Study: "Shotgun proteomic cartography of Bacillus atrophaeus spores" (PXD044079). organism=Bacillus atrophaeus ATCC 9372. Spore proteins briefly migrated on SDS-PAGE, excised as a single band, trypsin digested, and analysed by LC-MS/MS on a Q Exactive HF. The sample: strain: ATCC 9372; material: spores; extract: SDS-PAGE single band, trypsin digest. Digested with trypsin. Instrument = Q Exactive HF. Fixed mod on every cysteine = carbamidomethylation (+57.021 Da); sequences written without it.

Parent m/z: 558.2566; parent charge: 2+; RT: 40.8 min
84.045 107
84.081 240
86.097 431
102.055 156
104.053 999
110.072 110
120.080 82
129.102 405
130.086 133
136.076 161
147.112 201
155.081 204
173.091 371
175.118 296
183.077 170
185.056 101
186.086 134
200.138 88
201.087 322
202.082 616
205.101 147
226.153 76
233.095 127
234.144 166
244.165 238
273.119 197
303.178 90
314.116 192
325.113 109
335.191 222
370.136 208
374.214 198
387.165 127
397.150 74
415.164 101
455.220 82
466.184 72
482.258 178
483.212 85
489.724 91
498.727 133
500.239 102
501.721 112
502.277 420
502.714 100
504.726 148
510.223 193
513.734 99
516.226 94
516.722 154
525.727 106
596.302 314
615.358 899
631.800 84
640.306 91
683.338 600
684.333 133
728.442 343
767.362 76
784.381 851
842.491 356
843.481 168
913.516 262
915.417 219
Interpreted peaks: 84.045 immonium E-H2O; 84.081 immonium K-NH3; 102.055 a1; 104.053 immonium M; 120.080 immonium F; 129.102 y1-H2O; 130.086 y1-NH3; 147.112 y1; 173.091 a2; 183.077 b2-H2O; 201.087 b2; 234.144 y2; 314.116 b3-H2O; 335.191 y3; 415.164 b4-H2O; 482.258 y4; 596.302 y5; 683.338 y6; 767.362 y7-NH3; 784.381 y7; 915.417 y8
Matches:
  EAMTSNFTSK (prob. 99%)
PTMs: none
Molecular formula: C46H74N12O18S
Theoretical neutral mass: 1114.4965 Da
Explained intensity: 43%
Backbone bonds with an ion: 8 of 9
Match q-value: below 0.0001
Source protein: Phosphate acyltransferase (plsX, A0ABM5LW59)
Residues: 247-256
Precursor neutral mass: 1114.499 Da
Order not shown by the fragments: E1-A2
Probably mixed in: SNANILQAQR (2+), giving 175.118 y1; 202.082 b2; 273.119 b3; 303.178 y2; 374.214 y3; 615.358 y5; 728.442 y6; 913.516 y8